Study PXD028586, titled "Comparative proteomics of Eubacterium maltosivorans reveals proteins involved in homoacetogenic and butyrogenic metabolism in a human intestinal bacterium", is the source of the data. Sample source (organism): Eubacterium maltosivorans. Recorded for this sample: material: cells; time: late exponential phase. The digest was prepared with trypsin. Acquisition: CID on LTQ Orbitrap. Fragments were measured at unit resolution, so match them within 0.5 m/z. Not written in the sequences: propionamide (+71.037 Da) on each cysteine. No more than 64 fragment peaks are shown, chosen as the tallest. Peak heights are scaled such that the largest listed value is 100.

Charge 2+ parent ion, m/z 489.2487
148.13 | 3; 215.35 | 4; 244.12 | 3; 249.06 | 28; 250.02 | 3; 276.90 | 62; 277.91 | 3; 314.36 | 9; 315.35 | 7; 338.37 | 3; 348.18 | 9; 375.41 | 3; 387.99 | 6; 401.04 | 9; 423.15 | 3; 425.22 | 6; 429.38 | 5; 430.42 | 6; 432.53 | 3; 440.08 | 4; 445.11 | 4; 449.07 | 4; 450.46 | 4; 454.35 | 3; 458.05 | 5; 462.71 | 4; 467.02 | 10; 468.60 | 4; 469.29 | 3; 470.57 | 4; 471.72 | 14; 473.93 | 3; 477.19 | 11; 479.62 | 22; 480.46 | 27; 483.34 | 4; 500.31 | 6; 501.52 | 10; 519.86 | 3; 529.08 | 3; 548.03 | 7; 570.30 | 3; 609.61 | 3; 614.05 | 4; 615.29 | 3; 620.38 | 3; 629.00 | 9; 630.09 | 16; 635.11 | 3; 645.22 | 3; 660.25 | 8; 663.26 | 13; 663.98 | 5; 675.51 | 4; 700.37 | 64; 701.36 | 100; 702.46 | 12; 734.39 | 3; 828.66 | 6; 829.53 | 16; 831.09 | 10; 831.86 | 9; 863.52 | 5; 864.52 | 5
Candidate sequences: {"IYAEADPAK": 0.99}
Mods: none
Chemical formula: C44H68N10O15
Monoisotopic mass: 976.4866 Da
Precursor error: -3.8 ppm
Intensity explained: 44%
Cleavages seen: 4 of 8
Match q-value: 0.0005
Species: Eubacterium maltosivorans
Fragment annotation:
mz,ion
701.36,y7
276.90,b2
249.06,a2
480.46,precursor-H2O^2
630.09,y6
663.26,b6
702.46,y7 isotope
477.19,b4
348.18,b3
645.22,b6-H2O